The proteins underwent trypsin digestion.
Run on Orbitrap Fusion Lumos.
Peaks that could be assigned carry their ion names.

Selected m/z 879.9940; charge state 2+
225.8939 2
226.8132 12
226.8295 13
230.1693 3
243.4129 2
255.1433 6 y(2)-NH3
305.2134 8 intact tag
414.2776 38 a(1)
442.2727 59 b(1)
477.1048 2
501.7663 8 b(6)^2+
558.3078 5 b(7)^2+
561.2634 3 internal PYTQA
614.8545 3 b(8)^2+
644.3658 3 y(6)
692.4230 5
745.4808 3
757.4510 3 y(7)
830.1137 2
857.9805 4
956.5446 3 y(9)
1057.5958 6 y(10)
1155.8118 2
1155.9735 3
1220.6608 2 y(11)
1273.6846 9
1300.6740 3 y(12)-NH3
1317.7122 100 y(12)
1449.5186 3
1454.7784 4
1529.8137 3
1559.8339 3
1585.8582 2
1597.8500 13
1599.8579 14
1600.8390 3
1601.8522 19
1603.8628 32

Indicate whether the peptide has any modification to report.
Yes, the peptide carries a TMTpro tag on the N-terminus.

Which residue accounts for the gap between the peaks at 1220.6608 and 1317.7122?
Observed difference: 97.0514. Matching residue: proline (P). Residue mass: 97.0528.

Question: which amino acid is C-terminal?
Residue: arginine (R).

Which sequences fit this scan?
(tmtpro)-HPYTQALLSATPR
How sure: 99%

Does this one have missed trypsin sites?
None present.

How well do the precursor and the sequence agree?
The m/z should be 879.9947 in theory, so the error is -0.8 ppm.

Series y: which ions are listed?
y6, y7, y9, y10, y11 and y12.